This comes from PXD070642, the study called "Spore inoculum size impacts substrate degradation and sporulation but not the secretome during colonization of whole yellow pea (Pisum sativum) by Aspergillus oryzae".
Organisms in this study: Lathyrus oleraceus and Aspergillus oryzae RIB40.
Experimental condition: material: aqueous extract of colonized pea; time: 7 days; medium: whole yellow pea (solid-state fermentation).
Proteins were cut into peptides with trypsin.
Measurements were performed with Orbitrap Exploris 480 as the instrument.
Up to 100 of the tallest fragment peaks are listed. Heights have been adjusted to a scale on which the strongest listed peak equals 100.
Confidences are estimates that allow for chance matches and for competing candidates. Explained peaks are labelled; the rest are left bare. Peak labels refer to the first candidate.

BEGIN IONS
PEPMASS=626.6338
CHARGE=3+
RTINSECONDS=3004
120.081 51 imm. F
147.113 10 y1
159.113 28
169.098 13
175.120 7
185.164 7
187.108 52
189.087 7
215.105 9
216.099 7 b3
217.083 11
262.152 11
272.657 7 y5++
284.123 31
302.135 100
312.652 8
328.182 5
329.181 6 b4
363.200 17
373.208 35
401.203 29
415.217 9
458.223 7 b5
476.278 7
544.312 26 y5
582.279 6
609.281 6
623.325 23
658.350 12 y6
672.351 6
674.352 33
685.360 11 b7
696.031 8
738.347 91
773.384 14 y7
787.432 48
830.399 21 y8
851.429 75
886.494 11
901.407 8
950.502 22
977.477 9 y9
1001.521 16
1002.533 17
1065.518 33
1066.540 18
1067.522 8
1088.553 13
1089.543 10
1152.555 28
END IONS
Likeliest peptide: AGSLEQVTDFGDNPSNVK
Confidence: firm
Modifications: none
Elemental formula: C79H124N22O31
Error: -0.4 ppm
Matched intensity: 17%
Cleavages seen: 10 of 17
Protein match: Acetylxylan esterase A (axeA, Q75P26)
Protein positions: 32-49
Species: Aspergillus oryzae
Likely interfering peptide: VSDVIDM[Oxidation]ITSR, charge 2, m/z 626.31; its peaks: 175.120 is y1; 187.108 is b2; 262.152 is y2; 302.135 is b3; 363.200 is y3; 401.203 is b4; 476.278 is y4; 738.347 is y6; 851.429 is y7; 950.502 is y8; 1065.518 is y9; 1152.555 is y10